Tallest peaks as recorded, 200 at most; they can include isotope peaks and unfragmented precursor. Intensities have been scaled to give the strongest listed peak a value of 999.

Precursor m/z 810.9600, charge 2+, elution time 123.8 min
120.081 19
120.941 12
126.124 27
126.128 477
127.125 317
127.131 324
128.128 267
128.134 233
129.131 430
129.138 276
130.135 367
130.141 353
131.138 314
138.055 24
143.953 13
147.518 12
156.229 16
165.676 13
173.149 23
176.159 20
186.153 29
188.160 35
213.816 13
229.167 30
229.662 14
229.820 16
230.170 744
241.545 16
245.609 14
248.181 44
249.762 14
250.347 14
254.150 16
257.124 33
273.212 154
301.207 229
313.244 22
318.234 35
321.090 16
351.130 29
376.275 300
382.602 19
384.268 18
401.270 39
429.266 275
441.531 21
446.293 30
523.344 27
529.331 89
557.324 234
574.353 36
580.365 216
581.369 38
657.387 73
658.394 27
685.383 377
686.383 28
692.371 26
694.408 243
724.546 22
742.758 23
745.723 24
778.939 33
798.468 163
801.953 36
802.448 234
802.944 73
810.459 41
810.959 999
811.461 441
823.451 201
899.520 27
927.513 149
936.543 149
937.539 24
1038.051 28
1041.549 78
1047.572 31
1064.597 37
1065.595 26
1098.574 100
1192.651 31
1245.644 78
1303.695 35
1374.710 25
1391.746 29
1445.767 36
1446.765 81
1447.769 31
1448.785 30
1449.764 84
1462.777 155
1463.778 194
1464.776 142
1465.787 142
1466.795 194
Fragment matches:
immonium F: 120.08
reporter: 126.12
reporter: 126.13
reporter: 127.13
reporter: 127.13
reporter: 128.13
reporter: 128.13
reporter: 129.13
reporter: 129.14
reporter: 130.14
reporter: 130.14
reporter: 131.14
tag ion: 230.17
internal QQ: 257.12
a1: 273.21
b1: 301.21
y1: 376.28
a2: 401.27
b2: 429.27
y2: 523.34
a3: 529.33
b3: 557.32
y3: 580.37
y3 iso1: 581.37
a4: 657.39
a4 iso1: 658.39
b4: 685.38
b4 iso1: 686.38
y4: 694.41
b5: 798.47
precursor-H2O²⁺: 801.95
precursor-NH3²⁺: 802.45
precursor-NH3²⁺ iso1: 802.94
precursor²⁺: 810.96
precursor²⁺ iso1: 811.46
y5: 823.45
a6: 899.52
b6: 927.51
y6: 936.54
y6 iso1: 937.54
b7: 1041.55
y7-NH3: 1047.57
y7: 1064.60
y7 iso1: 1065.60
b8: 1098.57
y8: 1192.65
b9: 1245.64
y9-NH3: 1303.70
Peptide candidates:
  [+229.1629]-AQQQLENGFK[+229.1629], probability 99%
Mods: a TMT 6/10/11-plex tag on the N-terminus and a TMT 6/10/11-plex tag on K10 | Calculated monoisotopic mass: 1619.9037 Da | Species: Homo sapiens | Observed mass: 1619.905 Da

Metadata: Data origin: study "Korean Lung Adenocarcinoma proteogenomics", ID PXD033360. The biological source of the sample is Homo sapiens. Experimental condition: material: lung tissue; clinical group: never-smoker lung adenocarcinoma without EGFR or ALK alteration; extract: tryptic peptides, high-pH reversed-phase fraction, global proteome; fraction: 17. Digested with trypsin. Which instrument and fragmentation? Q Exactive and HCD.